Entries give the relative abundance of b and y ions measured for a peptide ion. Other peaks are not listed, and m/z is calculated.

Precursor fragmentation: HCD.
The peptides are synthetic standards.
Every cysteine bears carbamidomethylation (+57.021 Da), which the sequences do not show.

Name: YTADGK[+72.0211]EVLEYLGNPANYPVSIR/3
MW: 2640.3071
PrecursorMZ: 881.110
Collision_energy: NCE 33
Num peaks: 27
175.119 217 y1
265.118 93 b2
286.182 29 y5++
288.203 39 y2
375.235 91 y3
451.182 43 b4
468.719 30 b8++
474.303 36 y4
508.780 189 y9++
525.261 24 b9++
565.801 23 y10++
571.356 608 y5
589.782 21 b10++
708.320 53 b6
734.420 271 y6
837.362 97 b7
848.462 487 y7
919.500 191 y8
936.431 170 b8
1016.552 999 y9
1049.515 120 b9
1130.595 146 y10
1178.558 211 b10
1187.617 444 y11
1300.701 87 y12
1341.621 62 b11
1463.764 26 y13

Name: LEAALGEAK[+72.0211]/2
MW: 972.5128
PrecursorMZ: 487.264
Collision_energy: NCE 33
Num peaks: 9
243.134 860 b2
314.171 145 b3
385.208 71 b4
419.214 50 y3
476.235 371 y4
589.319 231 y5
660.356 146 y6
731.393 999 y7
860.436 315 y8

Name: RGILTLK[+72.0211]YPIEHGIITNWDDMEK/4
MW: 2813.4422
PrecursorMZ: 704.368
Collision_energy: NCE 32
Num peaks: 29
147.113 252 y1
271.176 33 b5++
276.155 207 y2
327.214 56 b3
407.196 229 y3
412.168 18 y6++
427.777 63 b7++
440.298 290 b4
509.308 10 b8++
522.223 130 y4
541.346 341 b5
637.250 267 y5
654.430 635 b6
729.838 40 y12++
794.359 45 y13++
823.329 143 y6
854.546 586 b7
889.022 79 b15++
899.427 999 y15++
937.372 109 y7
980.959 425 y16++
1017.609 108 b8
1038.420 132 y8
1081.017 78 y17++
1137.559 82 y18++
1204.634 26 b20++
1227.746 30 b10
1458.668 132 y12
1797.848 7 y15

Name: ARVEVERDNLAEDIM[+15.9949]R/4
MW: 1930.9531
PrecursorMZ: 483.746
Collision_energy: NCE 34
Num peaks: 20
175.119 116 y1
218.123 7 y3++
228.146 13 b2
275.636 7 y4++
322.154 81 y2
394.879 14 b10+++
420.738 14 b7++
435.238 66 y3
456.257 33 b4
478.251 170 b8++
535.273 999 b9++
550.265 125 y4
555.325 9 b5
591.815 313 b10++
627.333 179 b11++
679.308 159 y5
684.367 24 b6
691.855 45 b12++
749.368 103 b13++
750.345 50 y6

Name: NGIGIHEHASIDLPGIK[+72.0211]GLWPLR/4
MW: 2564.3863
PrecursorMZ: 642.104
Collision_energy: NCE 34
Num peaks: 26
172.072 101 b2
175.119 261 y1
193.132 33 y3++
285.156 108 b3
288.203 50 y2
342.177 56 b4
371.224 162 y6++
371.226 162 y9+++
385.256 492 y3
471.282 55 y7++
508.749 69 b10++
571.335 404 y4
604.861 36 y10++
622.805 722 b12++
679.347 187 b13++
684.419 157 y5
721.363 39 b7
727.873 52 b14++
741.441 999 y6
756.384 179 b15++
858.422 39 b8
941.557 373 y7
1111.662 60 y9
1244.602 208 b12
1357.686 232 b13
1511.760 34 b15

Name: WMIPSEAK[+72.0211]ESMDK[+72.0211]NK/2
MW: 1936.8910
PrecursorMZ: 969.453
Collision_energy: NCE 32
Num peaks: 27
147.113 172 y1
261.156 140 y2
318.127 999 b2
431.211 75 b3
461.272 130 y3
508.250 15 b8++
528.264 57 b4
562.269 8 y8++
576.299 89 y4
615.296 5 b5
616.287 19 b10++
707.339 26 y5
739.321 4 b12++
754.351 428 y12++
794.371 179 y6
810.893 106 y13++
839.379 25 b13++
896.400 13 b14++
923.414 157 y7
1015.492 4 b8
1123.530 99 y8
1194.567 97 y9
1323.610 138 y10
1410.642 100 y11
1507.694 570 y12
1620.779 26 y13
1751.819 9 y14

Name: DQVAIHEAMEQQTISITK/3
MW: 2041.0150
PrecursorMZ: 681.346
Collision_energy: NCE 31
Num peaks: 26
147.113 571 y1
244.093 999 b2
248.160 247 y2
343.161 284 b3
361.245 99 y3
397.196 20 b7++
414.198 39 b4
432.714 28 b8++
448.277 329 y4
527.282 15 b5
561.361 124 y5
662.408 292 y6
664.341 169 b6
790.467 148 y7
793.384 97 b7
850.438 13 y15++
864.421 74 b8
897.938 6 b16++
995.461 75 b9
1047.568 173 y9
1124.504 66 b10
1178.609 9 y10
1249.646 6 y11
1252.563 17 b11
1378.688 13 y12
1380.621 28 b12

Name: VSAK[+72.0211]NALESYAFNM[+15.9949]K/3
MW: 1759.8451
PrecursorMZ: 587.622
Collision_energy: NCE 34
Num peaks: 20
147.113 262 y1
187.108 156 b2
258.145 70 b3
286.656 94 b5++
294.148 250 y2
322.174 148 b6++
378.716 48 b7++
395.184 93 y6++
408.191 554 y3
458.261 67 b4
555.260 708 y4
572.304 451 b5
626.297 999 y5
643.341 777 b6
756.425 217 b7
789.360 293 y6
876.392 411 y7
885.468 54 b8
972.500 43 b9
1005.435 304 y8

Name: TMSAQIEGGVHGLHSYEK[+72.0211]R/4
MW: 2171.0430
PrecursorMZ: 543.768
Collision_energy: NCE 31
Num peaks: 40
175.119 255 y1
223.118 16 y4+++
233.095 462 b2
320.127 61 b3
334.174 36 y4++
375.235 244 y2
391.165 51 b4
446.220 77 y6++
452.234 24 y11+++
471.241 119 y12+++
502.577 34 b15+++
504.278 104 y3
514.255 137 y13+++
519.223 45 b5
531.272 185 y8++
551.950 54 y14+++
594.636 16 y15+++
599.802 643 y9++
618.315 25 y16+++
632.307 63 b6
641.316 4 b13++
647.326 44 y17+++
649.336 58 y10++
667.341 136 y4
677.847 121 y11++
691.006 14 y18+++
706.357 999 y12++
753.362 17 b15++
754.373 297 y5
770.879 953 y13++
827.421 870 y14++
891.432 280 y6
891.450 280 y15++
926.969 11 y16++
970.485 21 y17++
1004.516 42 y7
1061.537 244 y8
1198.596 74 y9
1411.708 3 y12
1540.750 3 y13